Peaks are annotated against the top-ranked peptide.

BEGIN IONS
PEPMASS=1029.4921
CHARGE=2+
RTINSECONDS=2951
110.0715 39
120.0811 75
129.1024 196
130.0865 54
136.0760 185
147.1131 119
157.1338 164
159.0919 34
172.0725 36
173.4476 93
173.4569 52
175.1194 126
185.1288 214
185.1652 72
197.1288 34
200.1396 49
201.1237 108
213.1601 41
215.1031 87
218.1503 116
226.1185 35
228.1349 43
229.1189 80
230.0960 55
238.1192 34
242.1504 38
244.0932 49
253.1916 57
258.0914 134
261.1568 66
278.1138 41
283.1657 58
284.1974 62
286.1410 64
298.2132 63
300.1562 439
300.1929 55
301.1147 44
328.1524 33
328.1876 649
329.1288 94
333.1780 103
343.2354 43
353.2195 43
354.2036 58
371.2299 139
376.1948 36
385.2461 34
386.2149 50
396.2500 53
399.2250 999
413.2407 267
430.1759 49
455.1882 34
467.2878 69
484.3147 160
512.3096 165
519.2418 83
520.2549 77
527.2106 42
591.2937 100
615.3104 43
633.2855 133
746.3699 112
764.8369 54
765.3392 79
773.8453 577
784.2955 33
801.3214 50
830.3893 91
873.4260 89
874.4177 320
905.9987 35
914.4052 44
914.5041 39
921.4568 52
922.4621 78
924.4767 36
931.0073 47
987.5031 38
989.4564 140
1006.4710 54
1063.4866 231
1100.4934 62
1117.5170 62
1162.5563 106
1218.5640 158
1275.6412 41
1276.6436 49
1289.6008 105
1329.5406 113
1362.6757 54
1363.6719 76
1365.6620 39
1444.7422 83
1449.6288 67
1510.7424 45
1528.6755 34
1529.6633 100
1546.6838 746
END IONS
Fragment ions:
129.1024: y1-H2O
130.0865: y1-NH3
147.1131: y1
157.1338: int. IA-CO
172.0725: int. NG
185.1288: int. IA
200.1396: y2-H2O
201.1237: y2-NH3
215.1031: b2
218.1503: y2
228.1349: int. LN
229.1189: int. DI
230.0960: int. PC[Carbamidomethyl]-CO
244.0932: int. NE
258.0914: int. PC[Carbamidomethyl]
298.2132: int. IAL
300.1562: int. DIA
300.1929: a3
301.1147: int. NGE
328.1876: b3
329.1288: int. PC[Carbamidomethyl]A
333.1780: y3
371.2299: a4
399.2250: b4
413.2407: int. DIAL
430.1759: int. PC[Carbamidomethyl]AT
484.3147: a5
512.3096: b5
519.2418: y5
633.2855: y6
746.3699: y7
764.8369: y14-H2O(2+)
765.3392: y14-NH3(2+)
773.8453: y14(2+)
830.3893: y15(2+)
989.4564: y9
1100.4934: y10-NH3
1117.5170: y10
1218.5640: y11
1289.6008: y12
1449.6288: y13
1528.6755: y14-H2O
1529.6633: y14-NH3
1546.6838: y14
Peptide: VDIALPC[Carbamidomethyl]ATQNELNGEDAK, very strong, 99%
Formula: C85H140N24O33S | Monoisotopic mass: 2056.9735 Da | Backbone bonds with an ion: 15 of 18 | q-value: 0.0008 | Precursor neutral mass: 2056.970 Da | Order not shown by the fragments: V1-D2, N11-E12, G15-E16

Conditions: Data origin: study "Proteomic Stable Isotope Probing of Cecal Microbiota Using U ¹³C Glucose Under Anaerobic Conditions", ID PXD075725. The sample: organism: mouse cecal microbiota; treatment: 100% U-13C glucose labelling; medium: deoxygenated M9 medium with 0.3 g/L sodium thioglycolate; setting: anaerobic incubation. Proteins were digested with trypsin. The peptide ions were fragmented by HCD; the mass spectrometer was Orbitrap Fusion Lumos.